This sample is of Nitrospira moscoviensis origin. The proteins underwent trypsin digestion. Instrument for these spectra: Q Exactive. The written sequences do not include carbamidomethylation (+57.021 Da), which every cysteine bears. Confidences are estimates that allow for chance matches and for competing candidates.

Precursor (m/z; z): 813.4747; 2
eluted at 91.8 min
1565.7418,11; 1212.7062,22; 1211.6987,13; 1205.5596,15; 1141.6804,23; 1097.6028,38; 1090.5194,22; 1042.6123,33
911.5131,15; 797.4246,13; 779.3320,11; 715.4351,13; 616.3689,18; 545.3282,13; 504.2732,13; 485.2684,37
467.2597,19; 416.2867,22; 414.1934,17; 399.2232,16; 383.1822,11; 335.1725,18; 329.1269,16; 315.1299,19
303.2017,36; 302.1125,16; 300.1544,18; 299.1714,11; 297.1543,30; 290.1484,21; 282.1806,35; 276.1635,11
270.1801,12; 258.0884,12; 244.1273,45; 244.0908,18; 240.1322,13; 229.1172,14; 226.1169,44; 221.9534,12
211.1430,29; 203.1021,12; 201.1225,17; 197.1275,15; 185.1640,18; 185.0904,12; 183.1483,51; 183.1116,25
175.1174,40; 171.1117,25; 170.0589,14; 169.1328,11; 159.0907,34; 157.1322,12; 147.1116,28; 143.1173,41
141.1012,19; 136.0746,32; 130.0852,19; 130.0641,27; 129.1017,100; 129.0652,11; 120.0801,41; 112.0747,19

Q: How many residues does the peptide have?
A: Residue count: 15.

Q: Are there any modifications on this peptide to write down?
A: Yes: formylation on K14.

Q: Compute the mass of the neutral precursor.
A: A neutral mass of 1624.935 Da follows from (m/z − 1.00728) × 2.

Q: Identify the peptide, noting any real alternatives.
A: GIDKAVEVVVAELK[+27.9949]K
How sure: 90%

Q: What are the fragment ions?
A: 129.1017 = y1-H2O, 143.1173 = a2, 485.2684 = b5, 303.2017 = y2, 1042.6123 = y9, 147.1116 = y1, 171.1117 = b2, 1141.6804 = y10, 1212.7062 = y11, 416.2867 = y3, 130.0852 = y1-NH3, 467.2597 = b5-H2O, 616.3689 = y5, 300.1544 = internal AVE, 399.2232 = internal ELK[+27.9949], 911.5131 = b9, 715.4351 = y6, 545.3282 = y4, 270.1801 = internal VVA

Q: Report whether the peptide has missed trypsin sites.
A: The chain stayed uncut after K4, which makes 1.